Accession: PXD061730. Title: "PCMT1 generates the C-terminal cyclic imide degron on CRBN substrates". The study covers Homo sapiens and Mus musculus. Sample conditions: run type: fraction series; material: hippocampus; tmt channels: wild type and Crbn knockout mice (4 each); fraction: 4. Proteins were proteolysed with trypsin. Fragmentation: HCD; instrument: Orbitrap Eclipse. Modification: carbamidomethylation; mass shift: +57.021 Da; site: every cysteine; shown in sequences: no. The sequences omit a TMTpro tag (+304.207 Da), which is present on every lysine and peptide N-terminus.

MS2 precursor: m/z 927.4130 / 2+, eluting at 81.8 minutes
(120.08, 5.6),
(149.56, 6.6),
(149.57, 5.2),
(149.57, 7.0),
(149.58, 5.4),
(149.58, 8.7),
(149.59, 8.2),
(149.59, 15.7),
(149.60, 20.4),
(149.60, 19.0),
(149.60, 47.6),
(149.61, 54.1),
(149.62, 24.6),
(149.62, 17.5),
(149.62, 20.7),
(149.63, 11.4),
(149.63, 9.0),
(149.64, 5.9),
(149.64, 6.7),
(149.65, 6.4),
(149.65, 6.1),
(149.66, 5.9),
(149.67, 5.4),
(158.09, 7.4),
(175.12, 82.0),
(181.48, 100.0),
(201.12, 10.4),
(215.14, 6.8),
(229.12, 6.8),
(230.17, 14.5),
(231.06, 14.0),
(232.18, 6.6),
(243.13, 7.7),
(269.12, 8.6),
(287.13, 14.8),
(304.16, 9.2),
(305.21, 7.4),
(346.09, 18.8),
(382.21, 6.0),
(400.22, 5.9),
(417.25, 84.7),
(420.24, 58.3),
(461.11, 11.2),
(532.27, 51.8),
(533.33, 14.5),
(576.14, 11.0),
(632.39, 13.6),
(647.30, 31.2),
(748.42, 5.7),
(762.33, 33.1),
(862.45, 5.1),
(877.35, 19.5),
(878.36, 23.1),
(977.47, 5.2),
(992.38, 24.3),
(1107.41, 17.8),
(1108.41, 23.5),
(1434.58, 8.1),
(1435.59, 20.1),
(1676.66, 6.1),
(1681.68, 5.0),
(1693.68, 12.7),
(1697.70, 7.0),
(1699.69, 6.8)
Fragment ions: 175.12 y1+; 304.16 y2+; 417.25 y3+; 532.27 y4+; 647.30 y5+; 762.33 y6+; 877.35 y7+; 992.38 y8+; 1107.41 y9+; 1434.58 y12+; 420.24 b1+; 533.33 b2+; 632.39 b3+; 862.45 b5+; 977.47 b6+; 158.09 y1-NH3+; 287.13 y2-NH3+; 400.22 y3-NH3+; 201.12 DL-CO internal; 215.14 LE-CO internal; 229.12 DL internal; 231.06 DD internal; 243.13 LE internal; 346.09 DDD internal; 461.11 DDDD internal; 305.21 tag ion; 1108.41 y9+ M+1
Interpretation: DIVDDDDDDDLER
Certainty: 99%
Other contenders: n/a
Mods: only the fixed ones; Monoisotopic mass: 1852.8135 Da; Precursor mass error: -1.1 ppm; Matched intensity: 52%; Cleavages seen: 12 of 12; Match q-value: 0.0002; Species: Mus musculus; Order not fixed by the main ion series: none